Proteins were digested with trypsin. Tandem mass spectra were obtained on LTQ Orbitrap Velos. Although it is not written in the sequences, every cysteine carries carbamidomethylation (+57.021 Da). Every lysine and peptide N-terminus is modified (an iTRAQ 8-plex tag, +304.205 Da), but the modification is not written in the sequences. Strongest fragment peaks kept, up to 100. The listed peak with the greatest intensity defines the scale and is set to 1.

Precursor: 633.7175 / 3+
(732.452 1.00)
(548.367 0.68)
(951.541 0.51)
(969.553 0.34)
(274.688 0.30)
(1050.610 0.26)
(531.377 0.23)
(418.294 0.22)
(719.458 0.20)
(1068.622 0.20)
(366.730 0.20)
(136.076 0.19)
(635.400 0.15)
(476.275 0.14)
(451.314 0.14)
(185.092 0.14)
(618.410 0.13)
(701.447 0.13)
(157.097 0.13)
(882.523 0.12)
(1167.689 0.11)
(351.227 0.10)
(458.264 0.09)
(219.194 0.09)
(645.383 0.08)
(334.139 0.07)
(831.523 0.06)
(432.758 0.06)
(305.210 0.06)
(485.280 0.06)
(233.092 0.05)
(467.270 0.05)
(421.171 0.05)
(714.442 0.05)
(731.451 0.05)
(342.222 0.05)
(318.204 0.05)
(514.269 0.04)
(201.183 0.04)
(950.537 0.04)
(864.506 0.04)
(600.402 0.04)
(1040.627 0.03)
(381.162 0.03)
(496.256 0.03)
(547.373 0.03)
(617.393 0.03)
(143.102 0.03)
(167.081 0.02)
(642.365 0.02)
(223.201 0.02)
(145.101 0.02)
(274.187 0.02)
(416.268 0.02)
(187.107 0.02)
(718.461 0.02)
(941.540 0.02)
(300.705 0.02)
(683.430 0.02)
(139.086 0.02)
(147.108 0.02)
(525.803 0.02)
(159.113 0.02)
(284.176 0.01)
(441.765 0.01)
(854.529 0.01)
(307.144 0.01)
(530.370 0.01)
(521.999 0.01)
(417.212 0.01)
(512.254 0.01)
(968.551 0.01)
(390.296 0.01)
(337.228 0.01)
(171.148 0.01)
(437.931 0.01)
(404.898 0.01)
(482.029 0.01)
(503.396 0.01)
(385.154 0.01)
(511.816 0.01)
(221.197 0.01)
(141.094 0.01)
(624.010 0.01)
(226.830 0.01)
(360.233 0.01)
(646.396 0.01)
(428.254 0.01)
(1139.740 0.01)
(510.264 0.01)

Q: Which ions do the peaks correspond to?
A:
imm. Y: 136.08
internal-PS-CO: 157.10
internal-SV-CO: 159.11
internal-PS-H2O: 167.08
internal-PS: 185.09
internal-SV: 187.11
y2^2: 274.69
tag ion: 305.21
y3^2: 318.20
y4^2: 366.73
a1: 390.30
y5^2: 416.27
b1: 418.29
y1: 451.31
b2: 531.38
y2: 548.37
b3-H2O: 600.40
y3-H2O: 617.39
b3: 618.41
y3: 635.40
b4-H2O: 701.45
y4-H2O: 714.44
b4: 719.46
y4: 732.45
y5: 831.52
a5: 854.53
b5-H2O: 864.51
b5: 882.52
b6-H2O: 951.54
b6: 969.55
a7: 1040.63
b7-H2O: 1050.61
b7: 1068.62
b8: 1167.69

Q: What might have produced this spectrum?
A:
- ILSTYSVVPSPK (confidence 0.99)

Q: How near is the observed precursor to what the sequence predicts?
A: Calculation gives m/z 633.7186, hence an error of -1.7 ppm.